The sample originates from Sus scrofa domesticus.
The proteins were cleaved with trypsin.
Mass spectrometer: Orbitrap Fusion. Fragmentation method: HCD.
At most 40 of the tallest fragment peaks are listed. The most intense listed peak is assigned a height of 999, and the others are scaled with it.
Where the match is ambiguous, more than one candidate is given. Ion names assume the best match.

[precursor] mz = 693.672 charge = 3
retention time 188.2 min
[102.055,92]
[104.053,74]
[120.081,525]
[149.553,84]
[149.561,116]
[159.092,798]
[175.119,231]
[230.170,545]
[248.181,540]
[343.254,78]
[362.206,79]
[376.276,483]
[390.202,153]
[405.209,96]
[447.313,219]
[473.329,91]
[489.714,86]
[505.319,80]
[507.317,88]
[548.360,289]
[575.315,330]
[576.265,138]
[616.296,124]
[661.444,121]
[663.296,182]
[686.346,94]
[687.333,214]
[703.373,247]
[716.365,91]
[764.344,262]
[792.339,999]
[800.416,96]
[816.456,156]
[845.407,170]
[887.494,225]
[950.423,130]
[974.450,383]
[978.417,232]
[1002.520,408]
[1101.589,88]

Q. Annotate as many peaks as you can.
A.
792.339	b5
159.092	immonium W
230.170	cleaved tag
1002.520	y9
575.315	y5
764.344	a5
703.373	y6
978.417	b6
175.119	y1
887.494	y8
663.296	b4
816.456	y7
576.265	b3
950.423	a6
405.209	y3
686.346	y6-17
102.055	immonium E
1101.589	y10

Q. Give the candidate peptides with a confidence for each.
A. (tmt)-EGC(cam)SEWVDALQGLTER, probability 99%

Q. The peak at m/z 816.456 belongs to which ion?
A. At m/z 816.456: y7, corresponding to the last 7 residues (LQGLTER), charge 1+.

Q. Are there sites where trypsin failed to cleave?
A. None.

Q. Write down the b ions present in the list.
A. b3, b4, b5 and b6.

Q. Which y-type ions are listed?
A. y1, y3, y5, y6, y7, y8, y9 and y10.